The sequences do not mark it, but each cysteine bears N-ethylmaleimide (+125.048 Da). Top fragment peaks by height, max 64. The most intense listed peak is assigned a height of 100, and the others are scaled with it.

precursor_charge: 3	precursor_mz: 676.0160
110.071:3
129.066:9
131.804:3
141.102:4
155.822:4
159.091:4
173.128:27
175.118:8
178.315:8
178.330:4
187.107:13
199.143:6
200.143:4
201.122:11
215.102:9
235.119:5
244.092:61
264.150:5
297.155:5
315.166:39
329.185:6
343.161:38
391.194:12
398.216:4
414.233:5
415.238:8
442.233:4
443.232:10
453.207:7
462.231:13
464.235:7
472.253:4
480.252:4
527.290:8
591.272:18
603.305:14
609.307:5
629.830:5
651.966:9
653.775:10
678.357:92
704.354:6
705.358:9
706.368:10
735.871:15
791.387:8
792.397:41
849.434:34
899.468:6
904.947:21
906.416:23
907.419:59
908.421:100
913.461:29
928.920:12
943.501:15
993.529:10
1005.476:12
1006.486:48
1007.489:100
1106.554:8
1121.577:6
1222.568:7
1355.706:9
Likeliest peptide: SLQNLDPHQGEYIDRLK
Confidence: 99%
Could also be: none
Modifications: none
Monoisotopic mass: 2025.0280 Da
Intensity explained: 33%
Cleavages seen: 8 of 16
Source protein: Eukaryotic translation initiation factor 3 subunit C (NIP1, A0A511KBN6)
Precursor neutral mass: 2025.026 Da
Order not fixed by the main ion series: S1-L2, G10-K17
Fragment assignments:
110.071:3 immonium H
129.066:9 unknown
131.804:3 unknown
141.102:4 unknown
155.822:4 unknown
159.091:4 unknown
173.128:27 a(2)
175.118:8 unknown
178.315:8 unknown
178.330:4 unknown
187.107:13 unknown
199.143:6 unknown
200.143:4 y(3)-NH3++
201.122:11 b(2)
215.102:9 unknown
235.119:5 unknown
244.092:61 unknown
264.150:5 unknown
297.155:5 unknown
315.166:39 unknown
329.185:6 b(3)
343.161:38 int NLD
391.194:12 unknown
398.216:4 unknown
414.233:5 unknown
415.238:8 unknown
442.233:4 unknown
443.232:10 b(4)
453.207:7 unknown
462.231:13 unknown
464.235:7 unknown
472.253:4 unknown
480.252:4 unknown
527.290:8 unknown
591.272:18 unknown
603.305:14 unknown
609.307:5 y(15)+++
629.830:5 y(10)++
651.966:9 unknown
653.775:10 unknown
678.357:92 y(11)++
704.354:6 unknown
705.358:9 unknown
706.368:10 unknown
735.871:15 y(12)++
791.387:8 unknown
792.397:41 y(13)++
849.434:34 y(14)++
899.468:6 unknown
904.947:21 y(15)-NH3++
906.416:23 unknown
907.419:59 unknown
908.421:100 unknown
913.461:29 y(15)++
928.920:12 unknown
943.501:15 unknown
993.529:10 y(8)
1005.476:12 unknown
1006.486:48 unknown
1007.489:100 unknown
1106.554:8 unknown
1121.577:6 y(9)
1222.568:7 unknown
1355.706:9 y(11)

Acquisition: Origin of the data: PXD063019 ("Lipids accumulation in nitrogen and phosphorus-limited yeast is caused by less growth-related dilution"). The study's record names Yarrowia lipolytica and Rhodotorula toruloides. Conditions of this sample: strain: IFO0880; material: cells; method: label-free data-dependent acquisition, Orbitrap Fusion Lumos. Protein cleavage by trypsin. Spectra were acquired by HCD fragmentation.